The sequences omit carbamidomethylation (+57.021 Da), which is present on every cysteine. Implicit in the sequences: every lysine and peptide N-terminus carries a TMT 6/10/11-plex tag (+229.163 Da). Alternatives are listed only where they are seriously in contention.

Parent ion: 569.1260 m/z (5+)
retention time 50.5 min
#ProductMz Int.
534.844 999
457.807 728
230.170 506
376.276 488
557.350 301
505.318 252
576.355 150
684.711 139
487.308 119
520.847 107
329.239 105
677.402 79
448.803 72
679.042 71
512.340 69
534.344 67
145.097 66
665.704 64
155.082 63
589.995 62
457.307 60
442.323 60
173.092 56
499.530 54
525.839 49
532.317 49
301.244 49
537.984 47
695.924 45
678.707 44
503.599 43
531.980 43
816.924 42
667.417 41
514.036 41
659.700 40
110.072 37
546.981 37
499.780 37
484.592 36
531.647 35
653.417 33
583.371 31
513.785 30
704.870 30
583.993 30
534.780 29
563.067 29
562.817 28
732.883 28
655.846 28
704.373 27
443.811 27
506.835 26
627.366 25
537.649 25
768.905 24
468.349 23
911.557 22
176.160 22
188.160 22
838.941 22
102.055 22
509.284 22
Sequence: VLDKPGPPAGPLEINGLTAEK with a calcium ion in place of two protons (+37.947 Da) (unlocalised)
Confidence: 90%
Source protein: Titin (Ttn, A2ASS6)
Protein positions: 27668-27688
Taxon: Mus musculus
Precursor neutral mass: 2840.594 Da
Peak assignments:
mz,ion
376.28,y1
505.32,y2
576.36,y3
677.40,y4
838.94,y14^2+
329.24,b1
442.32,b2
557.35,b3
457.81,b4^2+
534.84,b6^2+
583.37,b7^2+
667.42,b9^2+
695.92,b10^2+
487.31,y2-H2O
448.80,b4-H2O^2+
525.84,b6-H2O^2+
301.24,a1
145.10,int. TA-CO
155.08,int. PG
173.09,int. TA
512.34,int. KPG
627.37,int. DKPG
102.06,E immonium
230.17,whole tag

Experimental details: Organism of origin: Mus musculus. Sample details: strain: C57BL/6 background; material: tibialis anterior muscle; health: mixed: healthy and Duchenne muscular dystrophy models; multiplexed genotypes: wild type, mdx, mdx52 (3 mice each); fraction: IEF fraction 65. The protease used was trypsin. Mass spectrometer: Q Exactive. Fragmentation method: HCD.